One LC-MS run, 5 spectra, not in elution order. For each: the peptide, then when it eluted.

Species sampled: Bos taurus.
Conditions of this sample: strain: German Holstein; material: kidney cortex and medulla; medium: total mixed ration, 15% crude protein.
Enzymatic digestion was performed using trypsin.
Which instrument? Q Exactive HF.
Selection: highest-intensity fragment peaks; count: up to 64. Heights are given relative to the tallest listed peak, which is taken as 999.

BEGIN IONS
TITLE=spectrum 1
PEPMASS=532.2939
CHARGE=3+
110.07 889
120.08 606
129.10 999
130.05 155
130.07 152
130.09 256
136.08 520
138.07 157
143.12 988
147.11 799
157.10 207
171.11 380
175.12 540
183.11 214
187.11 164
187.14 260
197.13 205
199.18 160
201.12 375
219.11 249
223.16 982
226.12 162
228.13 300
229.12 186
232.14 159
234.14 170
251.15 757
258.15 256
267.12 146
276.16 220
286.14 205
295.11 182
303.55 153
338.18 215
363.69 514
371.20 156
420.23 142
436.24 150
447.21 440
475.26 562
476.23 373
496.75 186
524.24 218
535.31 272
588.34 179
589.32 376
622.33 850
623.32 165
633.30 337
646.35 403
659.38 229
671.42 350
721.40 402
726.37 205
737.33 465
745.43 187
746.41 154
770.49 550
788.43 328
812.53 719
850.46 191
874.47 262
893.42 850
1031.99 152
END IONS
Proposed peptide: KFVVDGVEVSVTTSK
Match confidence: 0.99
Alternative assignments: none close
Assignments:
129.10 y1-H2O
622.33 y6
147.11 y1
120.08 Imm-F
475.26 y9^2
646.35 b6
721.40 y7
535.31 y5
874.47 b8
130.09 y1-NH3
286.14 GVE internal
850.46 y8
745.43 b7
234.14 y2
436.24 y4
Retention time: 56.4 min

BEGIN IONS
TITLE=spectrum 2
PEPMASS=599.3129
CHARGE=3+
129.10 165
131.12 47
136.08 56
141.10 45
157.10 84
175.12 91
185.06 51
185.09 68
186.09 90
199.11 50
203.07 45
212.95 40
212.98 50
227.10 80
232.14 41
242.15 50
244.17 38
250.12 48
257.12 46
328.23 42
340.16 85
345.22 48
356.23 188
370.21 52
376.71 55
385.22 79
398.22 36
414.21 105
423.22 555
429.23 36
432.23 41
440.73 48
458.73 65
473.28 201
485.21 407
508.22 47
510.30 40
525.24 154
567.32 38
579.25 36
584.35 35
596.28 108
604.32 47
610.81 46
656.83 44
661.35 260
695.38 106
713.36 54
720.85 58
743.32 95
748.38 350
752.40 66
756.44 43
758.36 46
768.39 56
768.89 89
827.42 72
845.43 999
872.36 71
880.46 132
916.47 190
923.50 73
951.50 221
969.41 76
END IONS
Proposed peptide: KVGAPGGQGQAPSGMGALGR
Match confidence: 0.99
Alternative assignments: none close
Assignments:
845.43 y9
423.22 y9^2
748.38 y8
661.35 y7
951.50 b11
473.28 y5
916.47 y10
356.23 b4
129.10 VG-CO internal
525.24 PGGQGQ internal
880.46 b10
695.38 b8
414.21 y9-H2O^2
175.12 y1
186.09 GQ internal
157.10 VG internal
923.50 a11
827.42 y9-H2O
185.09 PS internal
752.40 b9
458.73 y10^2
720.85 y16^2
376.71 b9^2
242.15 GAL internal
345.22 y3
440.73 b10^2
604.32 y6
257.12 GQA internal
328.23 a4
432.23 b10-NH3^2
232.14 y2
510.30 b6
567.32 b7
Likely co-fragmented peptide: DDPEEEDTHL [z=2] - y3 370.21, y6 743.32, y7 872.36, y8 969.41
Retention time: 32.9 min

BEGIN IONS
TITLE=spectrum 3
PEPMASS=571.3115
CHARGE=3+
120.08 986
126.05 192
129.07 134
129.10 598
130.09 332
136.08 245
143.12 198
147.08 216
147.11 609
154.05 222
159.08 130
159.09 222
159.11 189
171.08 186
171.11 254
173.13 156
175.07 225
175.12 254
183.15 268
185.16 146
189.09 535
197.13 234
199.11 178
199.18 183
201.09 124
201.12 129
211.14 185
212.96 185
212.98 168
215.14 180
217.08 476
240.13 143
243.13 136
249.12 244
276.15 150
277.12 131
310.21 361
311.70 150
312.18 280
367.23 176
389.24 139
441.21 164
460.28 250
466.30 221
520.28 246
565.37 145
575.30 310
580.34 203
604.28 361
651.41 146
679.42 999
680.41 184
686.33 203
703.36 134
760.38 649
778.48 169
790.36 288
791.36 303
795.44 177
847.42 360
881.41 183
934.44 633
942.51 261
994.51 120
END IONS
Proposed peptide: VPIVGVGGVSSGQDALEK
Match confidence: 0.99
Alternative assignments: none close
Assignments:
679.42 b8
760.38 y7
934.44 y9
147.11 y1
129.10 y1-H2O
310.21 b3
847.42 y8
130.09 y1-NH3
575.30 y5
460.28 y4
197.13 b2
466.30 b5
686.33 y6-NH3
367.23 PIVG internal
778.48 b9
276.15 y2
651.41 a8
565.37 b6
389.24 y3
703.36 y6
Retention time: 54.8 min

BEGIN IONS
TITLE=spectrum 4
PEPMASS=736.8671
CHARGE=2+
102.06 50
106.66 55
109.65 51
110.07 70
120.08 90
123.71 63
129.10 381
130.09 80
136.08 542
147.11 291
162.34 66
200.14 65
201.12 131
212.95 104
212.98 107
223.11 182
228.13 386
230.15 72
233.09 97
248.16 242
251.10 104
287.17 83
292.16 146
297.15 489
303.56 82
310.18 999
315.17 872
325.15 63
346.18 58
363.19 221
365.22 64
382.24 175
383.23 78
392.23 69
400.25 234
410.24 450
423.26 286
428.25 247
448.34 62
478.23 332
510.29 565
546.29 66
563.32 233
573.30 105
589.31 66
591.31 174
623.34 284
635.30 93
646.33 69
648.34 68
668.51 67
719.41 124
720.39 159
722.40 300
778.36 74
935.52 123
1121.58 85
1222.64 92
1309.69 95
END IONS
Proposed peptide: YSTGENVVFIDTK
Match confidence: 0.99
Alternative assignments: none close
Assignments:
136.08 Imm-Y
129.10 y1-H2O
722.40 y6
147.11 y1
623.34 y5
248.16 y2
363.19 y3
223.11 a2
935.52 y8
251.10 b2
233.09 b2-H2O
1222.64 y11
120.08 Imm-F
1121.58 y10
130.09 y1-NH3
230.15 y2-H2O
646.33 y12-H2O^2
102.06 Imm-E
Retention time: 53.6 min

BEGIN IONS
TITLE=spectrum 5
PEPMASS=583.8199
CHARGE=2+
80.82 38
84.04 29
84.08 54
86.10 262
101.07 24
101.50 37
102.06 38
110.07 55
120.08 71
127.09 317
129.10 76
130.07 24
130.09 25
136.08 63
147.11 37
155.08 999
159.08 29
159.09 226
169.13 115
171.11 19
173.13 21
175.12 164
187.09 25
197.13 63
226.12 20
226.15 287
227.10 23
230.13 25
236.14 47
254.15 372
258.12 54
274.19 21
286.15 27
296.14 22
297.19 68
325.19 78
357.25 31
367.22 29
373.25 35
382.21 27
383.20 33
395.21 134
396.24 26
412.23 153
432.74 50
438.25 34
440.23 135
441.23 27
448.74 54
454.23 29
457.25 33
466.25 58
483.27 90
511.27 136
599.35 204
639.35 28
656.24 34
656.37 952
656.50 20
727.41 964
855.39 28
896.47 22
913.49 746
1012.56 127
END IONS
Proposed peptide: GPVWAGPEVVR
Match confidence: 0.99
Alternative assignments: none close
Assignments:
155.08 b2
727.41 y7
656.37 y6
913.49 y8
254.15 b3
127.09 a2
226.15 a3
159.09 Imm-W
599.35 y5
175.12 y1
412.23 a4
511.27 b5
440.23 b4
1012.56 y9
169.13 PV-CO internal
483.27 a5
197.13 PV internal
448.74 y8-NH3^2
258.12 WA internal
236.14 b3-H2O
102.06 Imm-E
373.25 y3
457.25 y8^2
383.20 PVW internal
84.04 Imm-E-H2O
639.35 y6-NH3
286.15 VW internal
230.13 WA-CO internal
227.10 PE internal
896.47 y8-NH3
274.19 y2
226.12 AGP internal
Retention time: 52.2 min